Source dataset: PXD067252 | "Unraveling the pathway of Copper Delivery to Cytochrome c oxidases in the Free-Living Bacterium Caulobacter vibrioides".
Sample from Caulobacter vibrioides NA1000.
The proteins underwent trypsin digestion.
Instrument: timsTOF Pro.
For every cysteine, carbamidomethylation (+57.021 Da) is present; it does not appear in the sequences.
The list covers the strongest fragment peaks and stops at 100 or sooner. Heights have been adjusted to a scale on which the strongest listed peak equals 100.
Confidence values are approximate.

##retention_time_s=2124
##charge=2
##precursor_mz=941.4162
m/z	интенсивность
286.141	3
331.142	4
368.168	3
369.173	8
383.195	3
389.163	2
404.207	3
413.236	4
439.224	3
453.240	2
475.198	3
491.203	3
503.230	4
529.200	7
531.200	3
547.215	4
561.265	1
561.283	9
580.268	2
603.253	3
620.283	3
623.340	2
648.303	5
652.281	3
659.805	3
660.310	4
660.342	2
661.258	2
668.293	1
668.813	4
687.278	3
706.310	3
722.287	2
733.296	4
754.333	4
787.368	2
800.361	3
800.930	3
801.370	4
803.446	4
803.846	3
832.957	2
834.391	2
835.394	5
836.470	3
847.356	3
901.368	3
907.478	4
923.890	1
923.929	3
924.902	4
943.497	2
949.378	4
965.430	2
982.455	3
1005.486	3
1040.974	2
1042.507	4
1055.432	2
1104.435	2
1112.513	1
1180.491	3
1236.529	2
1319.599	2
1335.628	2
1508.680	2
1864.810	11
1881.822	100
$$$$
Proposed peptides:
#1 GLDTCPQEFWSHYNK, fairly high
Calculated monoisotopic mass: 1880.8152 Da; Organism: Caulobacter vibrioides; Order not shown by the fragments: G1-D3, T4-C5, P6-E8, H12-K15
Annotated peaks:
y4 561.283
y5 648.303
y6 834.391
y10 1335.628
b3 286.141
b5 547.215
b8 901.368
y10-17^2+ 659.805
y13-18^2+ 847.356
b4-18 369.173
b5-18 529.200
b7-18 754.333
prec 1881.822
y10-17^2+ iso1 660.310